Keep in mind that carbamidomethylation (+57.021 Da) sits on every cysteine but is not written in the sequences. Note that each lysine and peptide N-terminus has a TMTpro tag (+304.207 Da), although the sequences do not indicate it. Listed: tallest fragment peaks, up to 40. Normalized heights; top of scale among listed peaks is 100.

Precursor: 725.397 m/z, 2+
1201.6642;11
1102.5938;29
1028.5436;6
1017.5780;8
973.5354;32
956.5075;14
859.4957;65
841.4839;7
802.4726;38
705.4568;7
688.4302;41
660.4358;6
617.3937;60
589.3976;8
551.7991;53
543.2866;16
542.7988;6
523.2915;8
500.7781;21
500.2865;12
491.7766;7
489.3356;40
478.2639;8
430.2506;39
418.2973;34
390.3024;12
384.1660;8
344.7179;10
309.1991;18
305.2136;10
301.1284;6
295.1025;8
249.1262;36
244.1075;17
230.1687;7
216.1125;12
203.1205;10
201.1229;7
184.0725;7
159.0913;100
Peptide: LAQANGWGVMV
Confidence in the match: high, 99%
Other candidates: n/a
Modifications: only the fixed ones
Chemical formula: C59[13C]7H105N15[15N]2O17S
Bond coverage: 8 of 10
Protein: Alpha-enolase (ENO1, P06733)
Location: 359-369
Taxon: Homo sapiens
Cleavage: one end was not made by the enzyme
Residues the ladder does not order: W7-G8, M10-V11
Fragment annotation: 159.0913 imm W | 216.1125 int. GW-CO | 244.1075 int. GW | 249.1262 y2 | 301.1284 int. GWG | 305.2136 tag ion | 390.3024 a1 | 418.2973 b1 | 489.3356 b2 | 589.3976 a3 | 617.3937 b3 | 660.4358 a4 | 688.4302 b4 | 802.4726 b5 | 841.4839 b6-H2O | 859.4957 b6 | 1028.5436 b7-NH3 | 1102.5938 b8 | 1201.6642 b9

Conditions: Organism: Homo sapiens. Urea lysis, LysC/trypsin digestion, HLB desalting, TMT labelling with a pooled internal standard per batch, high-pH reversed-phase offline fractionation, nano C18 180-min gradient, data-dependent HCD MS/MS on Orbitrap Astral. Sample conditions: run type: fraction series; material: spinal cord tissue; extract: high-pH reversed-phase peptide fraction; fraction: 06. Proteolytic enzyme: trypsin. Mass spectrometer Orbitrap Astral, fragmentation HCD.